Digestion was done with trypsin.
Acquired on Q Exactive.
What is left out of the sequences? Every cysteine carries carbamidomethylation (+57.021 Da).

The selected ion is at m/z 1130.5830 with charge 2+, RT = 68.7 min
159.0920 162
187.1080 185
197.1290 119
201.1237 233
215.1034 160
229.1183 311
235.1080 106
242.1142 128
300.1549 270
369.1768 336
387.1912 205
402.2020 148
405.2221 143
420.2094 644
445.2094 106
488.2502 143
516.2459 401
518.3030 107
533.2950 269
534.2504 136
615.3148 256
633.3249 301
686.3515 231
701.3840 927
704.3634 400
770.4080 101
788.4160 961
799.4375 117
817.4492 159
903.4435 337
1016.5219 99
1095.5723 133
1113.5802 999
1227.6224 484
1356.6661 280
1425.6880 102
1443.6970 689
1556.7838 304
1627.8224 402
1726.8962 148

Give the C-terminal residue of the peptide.
K (lysine).

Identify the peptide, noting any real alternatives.
DLASFVALSENPLDSPAIGSEK
Confidence in the match: 90%

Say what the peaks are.
201.1237 (a2) | 229.1183 (b2) | 235.1080 (internal SF) | 300.1549 (b3) | 369.1768 (b4-H2O) | 387.1912 (b4) | 402.2020 (y4-H2O) | 420.2094 (y4) | 516.2459 (b5-H2O) | 533.2950 (y5) | 615.3148 (b6-H2O) | 633.3249 (b6) | 686.3515 (b7-H2O) | 701.3840 (y7) | 704.3634 (b7) | 770.4080 (y8-H2O) | 788.4160 (y8) | 799.4375 (b8-H2O) | 817.4492 (b8) | 903.4435 (y9) | 1016.5219 (y10) | 1095.5723 (y11-H2O) | 1113.5802 (y11) | 1227.6224 (y12) | 1356.6661 (y13) | 1425.6880 (y14-H2O) | 1443.6970 (y14) | 1556.7838 (y15) | 1627.8224 (y16) | 1726.8962 (y17)